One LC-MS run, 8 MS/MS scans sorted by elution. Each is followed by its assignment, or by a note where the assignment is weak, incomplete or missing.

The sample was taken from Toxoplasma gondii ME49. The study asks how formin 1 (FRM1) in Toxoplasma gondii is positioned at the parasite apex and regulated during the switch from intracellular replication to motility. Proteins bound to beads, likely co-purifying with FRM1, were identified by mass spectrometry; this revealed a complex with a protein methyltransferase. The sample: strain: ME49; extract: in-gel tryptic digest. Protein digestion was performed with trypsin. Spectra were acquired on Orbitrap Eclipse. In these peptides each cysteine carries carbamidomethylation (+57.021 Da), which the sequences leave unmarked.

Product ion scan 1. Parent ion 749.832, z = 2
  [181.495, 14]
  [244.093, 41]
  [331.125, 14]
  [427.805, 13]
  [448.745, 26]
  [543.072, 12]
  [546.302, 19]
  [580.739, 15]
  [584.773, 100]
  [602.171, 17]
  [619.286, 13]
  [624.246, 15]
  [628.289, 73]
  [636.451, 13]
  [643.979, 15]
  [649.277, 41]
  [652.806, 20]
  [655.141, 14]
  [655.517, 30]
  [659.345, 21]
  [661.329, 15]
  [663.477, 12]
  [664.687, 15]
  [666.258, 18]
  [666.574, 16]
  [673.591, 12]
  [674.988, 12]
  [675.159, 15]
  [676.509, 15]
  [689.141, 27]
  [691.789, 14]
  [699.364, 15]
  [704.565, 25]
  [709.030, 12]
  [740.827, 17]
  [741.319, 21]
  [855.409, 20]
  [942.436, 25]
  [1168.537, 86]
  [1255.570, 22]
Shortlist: {"NESPESGHDATAQR": "90%"}
PTMs: none
Monoisotopic mass: 1497.6444 Da
Cleavages seen: 6 of 13
Annotation: 546.30 y5 | 661.33 y6 | 855.41 y8 | 942.44 y9 | 1168.54 y11 | 584.77 y11^2 | 1255.57 y12 | 628.29 y12^2 | 244.09 b2 | 331.13 b3 | 619.29 y12-H2O^2 | 740.83 parent-H2O^2 | 741.32 parent-NH3^2

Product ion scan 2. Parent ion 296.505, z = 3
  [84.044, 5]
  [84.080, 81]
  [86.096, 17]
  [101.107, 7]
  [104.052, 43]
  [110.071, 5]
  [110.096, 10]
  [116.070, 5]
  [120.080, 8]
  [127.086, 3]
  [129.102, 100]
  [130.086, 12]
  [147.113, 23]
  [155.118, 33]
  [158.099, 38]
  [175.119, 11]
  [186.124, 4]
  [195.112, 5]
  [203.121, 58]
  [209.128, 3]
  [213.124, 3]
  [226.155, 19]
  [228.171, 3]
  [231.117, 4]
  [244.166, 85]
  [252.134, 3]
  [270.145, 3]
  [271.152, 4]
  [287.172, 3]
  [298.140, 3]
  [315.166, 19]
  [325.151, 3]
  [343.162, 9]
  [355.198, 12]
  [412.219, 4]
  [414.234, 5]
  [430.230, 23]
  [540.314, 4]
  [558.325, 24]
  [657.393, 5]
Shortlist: {"VMVKGEPK": "99%"}
PTMs: none
Monoisotopic mass: 886.4946 Da
Cleavages seen: 5 of 7
Annotation: 147.11 y1 | 244.17 y2 | 430.23 y4 | 558.33 y5 | 657.39 y6 | 231.12 b2 | 129.10 y1-H2O | 130.09 y1-NH3 | 226.16 y2-H2O | 355.20 y3-H2O | 412.22 y4-H2O | 540.31 y5-H2O | 271.15 y5-NH3^2 | 203.12 a2 | 186.12 int KG | 228.17 int VK | 315.17 int KGE | 414.23 int VKGE | 84.04 imm E-H2O | 84.08 imm K-NH3 | 101.11 imm K | 104.05 imm M

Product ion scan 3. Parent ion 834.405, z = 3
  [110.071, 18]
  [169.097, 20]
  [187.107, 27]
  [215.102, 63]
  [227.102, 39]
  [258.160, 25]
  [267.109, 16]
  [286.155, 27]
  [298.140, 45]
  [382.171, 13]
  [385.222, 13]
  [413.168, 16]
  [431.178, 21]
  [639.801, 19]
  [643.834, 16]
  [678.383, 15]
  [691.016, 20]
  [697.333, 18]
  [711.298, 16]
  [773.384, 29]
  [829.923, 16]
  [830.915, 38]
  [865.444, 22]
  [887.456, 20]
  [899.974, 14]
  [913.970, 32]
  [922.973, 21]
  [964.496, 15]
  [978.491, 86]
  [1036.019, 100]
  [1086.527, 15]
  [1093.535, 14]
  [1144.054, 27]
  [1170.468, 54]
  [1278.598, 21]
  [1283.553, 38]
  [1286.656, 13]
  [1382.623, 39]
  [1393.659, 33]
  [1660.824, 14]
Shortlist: {"VDTDPEALGPLPEKQSIAEEHEP": "90%"}
PTMs: none
Monoisotopic mass: 2500.1969 Da
Cleavages seen: 9 of 22
Annotation: 382.17 y3 | 711.30 y6 | 1393.66 y12 | 697.33 y12^2 | 1660.82 y15 | 830.92 y15^2 | 887.46 y16^2 | 922.97 y17^2 | 1036.02 y19^2 | 1093.54 y20^2 | 1144.05 y21^2 | 215.10 b2 | 431.18 b4 | 227.10 y2-H2O | 1278.60 y11-H2O | 639.80 y11-H2O^2 | 913.97 y17-H2O^2 | 978.49 y18-H2O^2 | 298.14 b3-H2O | 413.17 b4-H2O | 187.11 a2 | 267.11 int EH | 110.07 imm H

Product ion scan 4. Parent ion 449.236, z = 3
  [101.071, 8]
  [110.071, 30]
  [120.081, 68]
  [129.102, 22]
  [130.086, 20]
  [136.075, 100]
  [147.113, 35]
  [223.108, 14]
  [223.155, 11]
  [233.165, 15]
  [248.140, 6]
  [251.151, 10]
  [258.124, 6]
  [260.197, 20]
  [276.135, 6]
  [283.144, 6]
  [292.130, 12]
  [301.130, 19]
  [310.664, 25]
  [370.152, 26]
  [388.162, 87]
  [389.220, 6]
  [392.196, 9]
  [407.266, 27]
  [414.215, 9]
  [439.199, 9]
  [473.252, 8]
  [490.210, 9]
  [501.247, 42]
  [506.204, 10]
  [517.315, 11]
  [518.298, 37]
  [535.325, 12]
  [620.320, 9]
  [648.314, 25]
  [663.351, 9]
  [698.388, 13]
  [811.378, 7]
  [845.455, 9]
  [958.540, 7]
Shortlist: {"SYHIFYQFLK": "99%"}
PTMs: none
Monoisotopic mass: 1344.6867 Da
Cleavages seen: 7 of 9
Annotation: 147.11 y1 | 260.20 y2 | 407.27 y3 | 535.33 y4 | 698.39 y5 | 845.46 y6 | 958.54 y7 | 388.16 b3 | 501.25 b4 | 648.31 b5 | 811.38 b6 | 129.10 y1-H2O | 130.09 y1-NH3 | 517.32 y4-H2O | 518.30 y4-NH3 | 370.15 b3-H2O | 223.11 a2 | 473.25 a4 | 620.32 a5 | 223.16 int HI-CO | 248.14 int QF-CO | 251.15 int HI | 276.14 int QF | 292.13 int YQ | 301.13 int YH | 389.22 int QFL | 414.22 int YHI | 439.20 int FYQ | 101.07 imm Q | 110.07 imm H | 120.08 imm F | 136.08 imm Y

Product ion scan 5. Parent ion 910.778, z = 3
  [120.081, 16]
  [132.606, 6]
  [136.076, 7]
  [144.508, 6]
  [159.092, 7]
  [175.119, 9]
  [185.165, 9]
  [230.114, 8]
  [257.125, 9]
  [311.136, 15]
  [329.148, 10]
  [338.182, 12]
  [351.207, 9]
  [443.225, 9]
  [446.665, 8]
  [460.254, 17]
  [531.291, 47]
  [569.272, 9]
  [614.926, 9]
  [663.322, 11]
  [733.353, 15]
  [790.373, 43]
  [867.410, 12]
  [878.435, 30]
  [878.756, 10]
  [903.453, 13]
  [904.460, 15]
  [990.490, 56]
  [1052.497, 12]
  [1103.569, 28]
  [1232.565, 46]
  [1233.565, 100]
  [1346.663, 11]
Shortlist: {"GSVNHSVWANFATQQLSIGSDAPSTR": "90%"}
PTMs: none
Monoisotopic mass: 2729.3158 Da
Cleavages seen: 10 of 25
Annotation: 175.12 y1 | 460.25 y4 | 531.29 y5 | 733.35 y7 | 790.37 y8 | 903.45 y9 | 990.49 y10 | 1103.57 y11 | 867.41 b8 | 1052.50 b10 | 443.23 y4-NH3 | 663.32 b7-H2O | 230.11 int TQ | 257.13 int QQ | 120.08 imm F | 159.09 imm W | 904.46 y9 13C

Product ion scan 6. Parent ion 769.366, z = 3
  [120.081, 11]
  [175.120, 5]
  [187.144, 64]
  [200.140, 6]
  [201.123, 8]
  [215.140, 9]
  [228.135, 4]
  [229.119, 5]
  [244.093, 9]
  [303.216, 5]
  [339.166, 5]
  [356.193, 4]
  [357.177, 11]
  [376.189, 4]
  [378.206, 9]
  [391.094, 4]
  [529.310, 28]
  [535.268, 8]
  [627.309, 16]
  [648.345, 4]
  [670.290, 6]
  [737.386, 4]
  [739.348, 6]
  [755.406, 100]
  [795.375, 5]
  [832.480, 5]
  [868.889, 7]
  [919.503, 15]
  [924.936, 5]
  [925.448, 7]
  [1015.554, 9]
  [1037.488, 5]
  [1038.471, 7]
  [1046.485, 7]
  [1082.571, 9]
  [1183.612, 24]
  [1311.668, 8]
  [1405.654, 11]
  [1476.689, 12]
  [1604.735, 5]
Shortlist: {"TIQDLMQACDDFIPEPERK": "99%"}
PTMs: only the fixed ones
Monoisotopic mass: 2305.0719 Da
Cleavages seen: 9 of 18
Annotation: 303.22 y2 | 529.31 y4 | 755.41 y6 | 378.21 y6^2 | 1015.55 y8 | 1405.65 y11 | 1476.69 y12 | 1604.74 y13 | 924.94 y15^2 | 1046.49 y17^2 | 215.14 b2 | 737.39 y6-H2O | 1037.49 y17-H2O^2 | 187.14 a2 | 201.12 int DL-CO | 229.12 int DL | 244.09 int QD | 357.18 int IQD | 376.19 int DFI | 391.09 int CDD | 120.08 imm F

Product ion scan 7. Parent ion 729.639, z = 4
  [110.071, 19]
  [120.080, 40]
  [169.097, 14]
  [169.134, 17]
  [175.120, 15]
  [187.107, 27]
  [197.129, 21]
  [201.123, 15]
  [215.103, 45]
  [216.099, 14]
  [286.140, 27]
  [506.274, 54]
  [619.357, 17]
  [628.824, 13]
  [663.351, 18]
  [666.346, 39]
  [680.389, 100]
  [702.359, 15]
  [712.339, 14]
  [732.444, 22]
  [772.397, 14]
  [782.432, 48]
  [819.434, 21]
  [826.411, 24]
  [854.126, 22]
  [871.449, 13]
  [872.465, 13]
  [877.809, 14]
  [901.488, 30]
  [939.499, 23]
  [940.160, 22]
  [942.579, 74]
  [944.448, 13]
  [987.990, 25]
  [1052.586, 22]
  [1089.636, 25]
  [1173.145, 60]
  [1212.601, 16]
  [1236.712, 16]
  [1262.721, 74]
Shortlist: {"VDAASQPGHTLHSQLHFFPLLLPFSR": "90%"}
PTMs: none
Monoisotopic mass: 2914.5242 Da
Cleavages seen: 10 of 25
Annotation: 175.12 y1 | 506.27 y4 | 619.36 y5 | 732.44 y6 | 942.58 y8 | 1089.64 y9 | 1236.71 y10 | 939.50 y25^3 | 215.10 b2 | 286.14 b3 | 187.11 a2 | 110.07 imm H | 120.08 imm F

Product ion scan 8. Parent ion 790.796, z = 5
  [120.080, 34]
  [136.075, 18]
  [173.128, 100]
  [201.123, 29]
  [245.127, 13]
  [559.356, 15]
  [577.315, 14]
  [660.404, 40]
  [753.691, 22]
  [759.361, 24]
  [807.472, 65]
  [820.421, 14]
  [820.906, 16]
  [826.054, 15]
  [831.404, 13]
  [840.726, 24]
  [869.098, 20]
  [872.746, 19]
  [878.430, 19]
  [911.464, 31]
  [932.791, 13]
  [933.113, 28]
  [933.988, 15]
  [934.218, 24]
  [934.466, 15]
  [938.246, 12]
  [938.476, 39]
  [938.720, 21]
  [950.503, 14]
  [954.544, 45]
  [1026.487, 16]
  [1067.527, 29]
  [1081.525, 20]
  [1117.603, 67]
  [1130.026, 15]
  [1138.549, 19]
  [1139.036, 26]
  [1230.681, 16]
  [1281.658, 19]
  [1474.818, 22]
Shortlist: {"SINENLRPPANFDETPRGENHSPFIYFFTSALLR": "60%", "none of these": "40%"}
Annotation: 559.36 y5 | 660.40 y6 | 807.47 y7 | 954.54 y8 | 1117.60 y9 | 1230.68 y10 | 1474.82 y12 | 201.12 b2 | 826.05 b22^3 | 173.13 a2 | 245.13 int PF | 120.08 imm F | 136.08 imm Y